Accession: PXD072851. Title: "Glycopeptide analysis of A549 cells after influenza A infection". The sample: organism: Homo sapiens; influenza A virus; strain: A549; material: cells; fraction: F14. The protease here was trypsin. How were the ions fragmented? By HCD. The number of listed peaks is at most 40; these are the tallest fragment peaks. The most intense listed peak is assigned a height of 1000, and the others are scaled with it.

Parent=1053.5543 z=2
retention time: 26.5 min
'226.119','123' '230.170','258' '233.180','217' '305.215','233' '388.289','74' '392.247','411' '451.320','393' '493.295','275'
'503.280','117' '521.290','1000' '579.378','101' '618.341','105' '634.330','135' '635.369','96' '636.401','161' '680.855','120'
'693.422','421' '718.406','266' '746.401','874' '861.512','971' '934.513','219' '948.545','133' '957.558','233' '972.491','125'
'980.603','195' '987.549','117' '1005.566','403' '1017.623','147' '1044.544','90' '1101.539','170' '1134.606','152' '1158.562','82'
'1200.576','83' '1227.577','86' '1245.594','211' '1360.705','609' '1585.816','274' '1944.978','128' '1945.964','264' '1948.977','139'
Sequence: (+304.21)-SEPQPEEGSPAGGQK(+304.21)
Confidence: almost certain
Modified residues: a TMTpro tag on the N-terminus and a TMTpro tag on K15
Mass error: +2.6 ppm
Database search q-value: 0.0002
Protein's organism: Homo sapiens
Neutral mass: 2105.094 Da
Order taken from the database: P5-E6, P10-A11
Matched peaks: 451.320: y1+ +K(+304.21), 579.378: y2+ +Q, 636.401: y3+ +G, 693.422: y4+ +G, 861.512: y6+ +PA, 948.545: y7+ +S, 1005.566: y8+ +G, 1134.606: y9+ +E, 1360.705: y11+ +PE, 680.855: y11++, 1585.816: y13+ +PQ, 392.247: b1+ +(+304.21)-S, 521.290: b2+ +E, 618.341: b3+ +P, 746.401: b4+ +Q, 972.491: b6+ +PE, 1101.539: b7+ +E, 1158.562: b8+ +G, 1245.594: b9+ +S, 987.549: y8-H2O+, 1227.577: b9-H2O+, 493.295: a2+, 718.406: a4+, 1044.544: parent-H2O++, 226.119: int. PQ, 305.215: whole tag